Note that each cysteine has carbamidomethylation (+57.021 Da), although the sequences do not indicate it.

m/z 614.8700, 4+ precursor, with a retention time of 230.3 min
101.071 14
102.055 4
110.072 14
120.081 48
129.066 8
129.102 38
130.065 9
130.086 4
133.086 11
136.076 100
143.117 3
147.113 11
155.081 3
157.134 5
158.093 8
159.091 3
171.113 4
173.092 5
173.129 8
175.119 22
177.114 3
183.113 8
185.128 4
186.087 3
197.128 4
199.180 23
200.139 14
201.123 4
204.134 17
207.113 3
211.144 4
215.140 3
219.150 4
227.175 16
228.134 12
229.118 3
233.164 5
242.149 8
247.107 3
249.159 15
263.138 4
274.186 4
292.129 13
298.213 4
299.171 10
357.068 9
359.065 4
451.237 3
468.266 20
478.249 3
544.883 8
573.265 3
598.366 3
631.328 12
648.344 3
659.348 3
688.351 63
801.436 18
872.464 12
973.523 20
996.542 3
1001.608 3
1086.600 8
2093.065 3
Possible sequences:
1) GAYLNALKIAKLLLTAIGYGHVR via the M+1 peak (good)
Chemical formula: C115H191N31O28
Matched intensity: 64%
Observed mass: 2455.451 Da (M+1 peak)
Residues the ladder does not order: G1-A2, L4-L13, G20-H21
Assignments: a2 (101.071), immonium H (110.072), b2 (129.066), immonium Y (136.076), int(IG-CO) (143.117), int(TA-H2O) (155.081), int(AL-CO) (157.134), y1-NH3 (158.093), int(IG) (171.113), int(TA) (173.092), y1 (175.119), int(AL) (185.128), int(NA) (186.087), int(LT-H2O) (197.128), int(LL-CO) (199.180), int(AK) (200.139), int(LT) (215.140), int(LL) (227.175), int(LN) (228.134), int(AIG) (242.149), y2 (274.186), b3 (292.129), int(LNA) (299.171), y4-NH3 (451.237), y4 (468.266), b6-NH3 (573.265), y5 (631.328), y6 (688.351), y7 (801.436), y8 (872.464), y9 (973.523), y10 (1086.600)

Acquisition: This sample is of Homo sapiens origin. Sample details: material: fibroblast cells; treatment: interleukin 1-beta; extract: nuclear protein fraction; method: data-dependent LC-MS/MS, Q Exactive, label-free. The protein sample was treated with trypsin for digestion. MS2 fragmentation method: HCD.